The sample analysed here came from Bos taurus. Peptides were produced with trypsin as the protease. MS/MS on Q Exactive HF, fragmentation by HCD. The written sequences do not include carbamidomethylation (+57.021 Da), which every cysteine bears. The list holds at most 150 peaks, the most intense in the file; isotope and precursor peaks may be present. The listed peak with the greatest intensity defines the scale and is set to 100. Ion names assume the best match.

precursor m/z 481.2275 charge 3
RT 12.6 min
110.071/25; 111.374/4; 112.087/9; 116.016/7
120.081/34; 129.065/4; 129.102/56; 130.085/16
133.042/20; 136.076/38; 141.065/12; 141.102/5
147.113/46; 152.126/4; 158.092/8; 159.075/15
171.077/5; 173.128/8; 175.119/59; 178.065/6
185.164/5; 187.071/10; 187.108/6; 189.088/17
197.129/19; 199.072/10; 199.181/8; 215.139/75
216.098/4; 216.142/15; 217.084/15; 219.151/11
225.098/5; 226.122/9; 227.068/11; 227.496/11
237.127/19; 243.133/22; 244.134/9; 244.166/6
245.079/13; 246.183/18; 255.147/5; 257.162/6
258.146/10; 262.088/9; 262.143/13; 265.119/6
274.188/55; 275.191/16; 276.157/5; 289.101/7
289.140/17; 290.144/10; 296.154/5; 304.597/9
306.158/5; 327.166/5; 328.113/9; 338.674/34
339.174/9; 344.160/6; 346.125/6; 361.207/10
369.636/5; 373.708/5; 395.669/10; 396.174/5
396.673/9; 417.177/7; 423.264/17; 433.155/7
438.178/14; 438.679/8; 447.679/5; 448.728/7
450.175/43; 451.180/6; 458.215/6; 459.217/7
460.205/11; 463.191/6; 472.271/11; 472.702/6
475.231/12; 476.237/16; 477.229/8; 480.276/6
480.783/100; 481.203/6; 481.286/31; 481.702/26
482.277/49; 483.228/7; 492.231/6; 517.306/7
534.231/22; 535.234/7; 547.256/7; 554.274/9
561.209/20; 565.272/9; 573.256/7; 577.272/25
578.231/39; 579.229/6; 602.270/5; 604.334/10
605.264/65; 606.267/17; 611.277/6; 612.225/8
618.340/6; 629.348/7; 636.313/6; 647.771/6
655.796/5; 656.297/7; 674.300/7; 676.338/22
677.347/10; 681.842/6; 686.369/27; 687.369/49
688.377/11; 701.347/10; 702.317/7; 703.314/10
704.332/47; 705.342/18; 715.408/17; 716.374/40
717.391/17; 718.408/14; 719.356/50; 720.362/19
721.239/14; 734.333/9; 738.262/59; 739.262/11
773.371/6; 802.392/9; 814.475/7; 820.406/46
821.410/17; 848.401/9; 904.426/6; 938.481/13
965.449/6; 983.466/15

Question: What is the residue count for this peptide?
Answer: 12 residues.

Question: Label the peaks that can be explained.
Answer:
y1+ 147.113
y2+ 262.143
y3+ 361.207
y4+ 476.237
y5+ 604.334
y6+ 719.356
y7+ 820.406
y8+ 983.466
y8++ 492.231
b2+ 243.133
b4+ 459.217
y1-H2O+ 129.102
y1-NH3+ 130.085
y6-H2O+ 701.347
y6-NH3+ 702.317
y7-H2O+ 802.392
y8-H2O+ 965.449
y8-H2O++ 483.228
y11-H2O++ 655.796
a2+ 215.139
precursor-H2O+++ 475.231
int(EDT-H2O) 328.113
int(EDT) 346.125
int(TN[+0.9840]KD) 460.205
immonium Y 136.076
a2+ M+1 216.142
y11-H2O++ M+1 656.297
y6+ M+1 720.362
y7+ M+1 821.410

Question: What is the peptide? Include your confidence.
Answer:
  LEDTYTN[+0.9840]KDVDK [high, 99%]

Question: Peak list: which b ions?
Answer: b2 and b4.

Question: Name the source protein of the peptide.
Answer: Hydroxymethylglutaryl-CoA synthase, mitochondrial (HMGCS2, Q2KIE6), residues 343 to 354.